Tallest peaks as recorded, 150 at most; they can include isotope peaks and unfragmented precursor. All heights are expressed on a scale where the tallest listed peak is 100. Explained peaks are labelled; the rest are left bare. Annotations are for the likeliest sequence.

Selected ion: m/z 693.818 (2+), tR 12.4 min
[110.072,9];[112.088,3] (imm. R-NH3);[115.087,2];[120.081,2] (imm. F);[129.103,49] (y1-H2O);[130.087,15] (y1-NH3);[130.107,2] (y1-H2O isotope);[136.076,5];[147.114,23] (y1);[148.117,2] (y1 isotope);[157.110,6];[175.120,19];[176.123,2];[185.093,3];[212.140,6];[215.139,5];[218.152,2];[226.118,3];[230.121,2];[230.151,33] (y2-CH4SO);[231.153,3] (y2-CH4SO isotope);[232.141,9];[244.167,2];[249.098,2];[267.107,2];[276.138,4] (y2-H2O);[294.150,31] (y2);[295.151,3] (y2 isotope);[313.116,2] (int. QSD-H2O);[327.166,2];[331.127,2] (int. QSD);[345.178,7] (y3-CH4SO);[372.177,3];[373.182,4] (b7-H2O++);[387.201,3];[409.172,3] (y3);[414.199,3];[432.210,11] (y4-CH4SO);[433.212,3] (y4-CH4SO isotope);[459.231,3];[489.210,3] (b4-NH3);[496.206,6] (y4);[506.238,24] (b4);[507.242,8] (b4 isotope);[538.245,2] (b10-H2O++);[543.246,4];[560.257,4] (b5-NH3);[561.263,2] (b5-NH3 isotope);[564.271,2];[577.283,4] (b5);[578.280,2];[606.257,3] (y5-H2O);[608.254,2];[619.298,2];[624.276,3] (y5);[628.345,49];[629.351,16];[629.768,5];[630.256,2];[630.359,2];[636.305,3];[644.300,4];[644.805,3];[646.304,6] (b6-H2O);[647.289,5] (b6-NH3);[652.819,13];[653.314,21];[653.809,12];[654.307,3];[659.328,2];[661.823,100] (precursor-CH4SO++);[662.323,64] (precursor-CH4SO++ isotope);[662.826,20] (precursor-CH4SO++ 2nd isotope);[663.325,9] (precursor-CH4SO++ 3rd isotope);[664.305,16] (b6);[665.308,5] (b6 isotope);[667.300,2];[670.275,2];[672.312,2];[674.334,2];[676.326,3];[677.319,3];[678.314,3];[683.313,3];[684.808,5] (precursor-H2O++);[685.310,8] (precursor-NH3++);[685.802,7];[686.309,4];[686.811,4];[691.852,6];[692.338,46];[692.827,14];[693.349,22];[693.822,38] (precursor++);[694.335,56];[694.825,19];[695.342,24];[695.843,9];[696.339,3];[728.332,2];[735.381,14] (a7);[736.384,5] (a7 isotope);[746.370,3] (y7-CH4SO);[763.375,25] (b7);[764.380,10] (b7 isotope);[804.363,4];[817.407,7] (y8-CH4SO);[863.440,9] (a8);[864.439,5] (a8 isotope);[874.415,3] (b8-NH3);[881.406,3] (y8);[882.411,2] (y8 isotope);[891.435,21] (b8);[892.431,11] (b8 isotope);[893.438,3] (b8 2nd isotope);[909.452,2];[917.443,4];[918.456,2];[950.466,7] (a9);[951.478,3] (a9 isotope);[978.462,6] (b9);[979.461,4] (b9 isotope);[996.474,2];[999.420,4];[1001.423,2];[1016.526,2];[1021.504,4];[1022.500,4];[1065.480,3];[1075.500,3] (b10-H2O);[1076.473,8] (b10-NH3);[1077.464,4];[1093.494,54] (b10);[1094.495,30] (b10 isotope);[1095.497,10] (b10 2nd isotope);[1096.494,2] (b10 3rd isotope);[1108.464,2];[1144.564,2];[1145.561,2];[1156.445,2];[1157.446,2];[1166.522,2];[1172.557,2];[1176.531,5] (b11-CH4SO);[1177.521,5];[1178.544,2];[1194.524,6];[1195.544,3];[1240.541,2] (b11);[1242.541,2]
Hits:
1. RFSDASVQSDM(ox)K, 99%
Molecular formula: C56H91N17O22S
Matched intensity: 59%

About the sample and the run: The protease here was trypsin. The data were collected using HCD fragmentation.